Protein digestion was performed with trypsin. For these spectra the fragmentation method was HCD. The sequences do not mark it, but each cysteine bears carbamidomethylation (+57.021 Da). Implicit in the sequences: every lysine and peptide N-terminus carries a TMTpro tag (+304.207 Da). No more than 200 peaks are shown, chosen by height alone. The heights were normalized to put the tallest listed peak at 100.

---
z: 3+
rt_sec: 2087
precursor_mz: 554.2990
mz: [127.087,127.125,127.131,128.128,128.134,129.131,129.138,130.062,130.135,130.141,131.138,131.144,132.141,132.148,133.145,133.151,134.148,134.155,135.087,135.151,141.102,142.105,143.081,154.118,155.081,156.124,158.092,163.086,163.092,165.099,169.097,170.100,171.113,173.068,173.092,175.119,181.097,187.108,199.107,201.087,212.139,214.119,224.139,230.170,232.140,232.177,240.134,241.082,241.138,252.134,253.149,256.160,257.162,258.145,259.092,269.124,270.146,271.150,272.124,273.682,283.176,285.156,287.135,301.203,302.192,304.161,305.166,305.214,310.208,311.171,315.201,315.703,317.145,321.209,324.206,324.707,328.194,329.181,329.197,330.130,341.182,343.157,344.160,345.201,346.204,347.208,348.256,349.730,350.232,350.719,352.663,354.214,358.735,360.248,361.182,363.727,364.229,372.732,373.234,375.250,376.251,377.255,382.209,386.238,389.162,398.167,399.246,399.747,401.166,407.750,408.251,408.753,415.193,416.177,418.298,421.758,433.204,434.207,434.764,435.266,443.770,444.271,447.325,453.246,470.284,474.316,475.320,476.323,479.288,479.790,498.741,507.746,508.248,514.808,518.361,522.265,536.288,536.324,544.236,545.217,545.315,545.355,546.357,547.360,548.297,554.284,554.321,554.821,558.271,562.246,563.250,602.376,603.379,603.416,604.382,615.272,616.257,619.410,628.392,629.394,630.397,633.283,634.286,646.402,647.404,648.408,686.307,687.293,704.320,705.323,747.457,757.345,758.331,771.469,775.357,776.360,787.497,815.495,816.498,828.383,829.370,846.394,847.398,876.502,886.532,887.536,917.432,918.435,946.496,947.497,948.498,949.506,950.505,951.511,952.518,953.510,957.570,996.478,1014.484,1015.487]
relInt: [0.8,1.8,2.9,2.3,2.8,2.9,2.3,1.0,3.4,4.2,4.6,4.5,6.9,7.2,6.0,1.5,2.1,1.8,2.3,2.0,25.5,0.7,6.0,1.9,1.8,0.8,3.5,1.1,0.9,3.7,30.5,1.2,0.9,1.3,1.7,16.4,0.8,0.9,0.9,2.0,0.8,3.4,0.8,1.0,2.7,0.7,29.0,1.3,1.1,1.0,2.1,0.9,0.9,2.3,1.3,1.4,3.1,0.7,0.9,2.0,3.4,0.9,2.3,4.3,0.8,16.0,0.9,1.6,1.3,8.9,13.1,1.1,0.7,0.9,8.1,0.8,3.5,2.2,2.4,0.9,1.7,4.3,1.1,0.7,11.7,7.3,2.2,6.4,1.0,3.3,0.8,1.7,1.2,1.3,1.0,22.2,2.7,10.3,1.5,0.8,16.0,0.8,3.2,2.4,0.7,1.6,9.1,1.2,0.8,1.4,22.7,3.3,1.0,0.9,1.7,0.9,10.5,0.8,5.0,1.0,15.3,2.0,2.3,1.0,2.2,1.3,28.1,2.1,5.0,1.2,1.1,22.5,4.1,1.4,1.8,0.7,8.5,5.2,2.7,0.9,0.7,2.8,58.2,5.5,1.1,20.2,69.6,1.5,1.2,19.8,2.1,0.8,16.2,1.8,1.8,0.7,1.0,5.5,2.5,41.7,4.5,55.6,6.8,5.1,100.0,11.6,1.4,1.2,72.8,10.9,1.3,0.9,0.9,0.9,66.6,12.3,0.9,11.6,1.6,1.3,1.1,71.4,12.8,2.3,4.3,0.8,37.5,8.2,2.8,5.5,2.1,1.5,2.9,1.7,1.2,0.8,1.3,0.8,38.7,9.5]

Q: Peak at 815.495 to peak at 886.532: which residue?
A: Difference 71.037, in line with alanine (A) (residue mass 71.037).

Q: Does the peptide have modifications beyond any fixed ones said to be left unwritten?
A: Negative.

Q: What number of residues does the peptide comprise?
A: 14 residues in total.

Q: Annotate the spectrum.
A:
tag reporter 127.125
tag reporter 127.131
tag reporter 128.128
tag reporter 128.134
tag reporter 129.131
tag reporter 129.138
tag reporter 130.135
tag reporter 130.141
tag reporter 131.138
tag reporter 131.144
tag reporter 132.141
tag reporter 132.148
tag reporter 133.145
tag reporter 133.151
tag reporter 134.148
tag reporter 134.155
tag reporter 135.151
int. PA-CO 141.102
int. PA-CO M+1 142.105
int. AA 143.081
int. AT-H2O 155.081
y1-NH3 158.092
int. PA 169.097
int. PA M+1 170.100
int. VA 171.113
int. AT 173.092
y1 175.119
int. TP-H2O 181.097
int. TP 199.107
int. AE 201.087
int. AAA 214.119
int. PAA 240.134
int. EE-H2O 241.082
int. PAA M+1 241.138
int. ATP-H2O 252.134
int. EE 259.092
int. ATP 270.146
int. ATP M+1 271.150
int. AAE 272.124
int. AAAA 285.156
y2-NH3 287.135
y2 304.161
y2 M+1 305.166
cleaved tag 305.214
int. PAAA 311.171
y5²⁺ 317.145
int. AEE 330.130
int. ATPA 341.182
a1 348.256
y6²⁺ 352.663
b1 376.251
b1 M+1 377.255
int. PAAAA 382.209
int. AAEE 401.166
y3-H2O 415.193
y3-NH3 416.177
y3 433.204
y3 M+1 434.207
a2 447.325
int. PAAAAA 453.246
b2 475.320
b2 M+1 476.323
y10-H2O²⁺ 498.741
y10²⁺ 507.746
y10²⁺ M+1 508.248
a3 518.361
y4-H2O 544.236
y4-NH3 545.217
b3 546.357
b3 M+1 547.360
precursor-H2O³⁺ 548.297
y11²⁺ 558.271
y4 562.246
y4 M+1 563.250
y5-H2O 615.272
y5-NH3 616.257
a4 619.410
b4-H2O 629.394
b4-H2O M+1 630.397
y5 633.283
y5 M+1 634.286
b4 647.404
b4 M+1 648.408
y6-H2O 686.307
y6-NH3 687.293
y6 704.320
y6 M+1 705.323
y7-H2O 757.345
y7-NH3 758.331
y7 775.357
y7 M+1 776.360
a6 787.497
b6 815.495
b6 M+1 816.498
y8-H2O 828.383
y8-NH3 829.370
y8 846.394
y8 M+1 847.398
b7 886.532
b7 M+1 887.536
y9 917.432
y9 M+1 918.435
b8 957.570
y10-H2O 996.478
y10 1014.484
y10 M+1 1015.487

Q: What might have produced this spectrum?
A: AVATPAAAAAEEER
How sure: 0.99

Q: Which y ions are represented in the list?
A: y1, y2, y3, y4, y5, y6, y7, y8, y9, y10 and y11.

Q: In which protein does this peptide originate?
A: Large neutral amino acids transporter small subunit 1 (Slc7a5, Q9Z127), residues 10 to 23.

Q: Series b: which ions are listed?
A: b1, b2, b3, b4, b6, b7 and b8.

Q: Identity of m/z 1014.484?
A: The ion observed at m/z 1014.484 is y10. It represents the last 10 residues (PAAAAAEEER), charge 1+.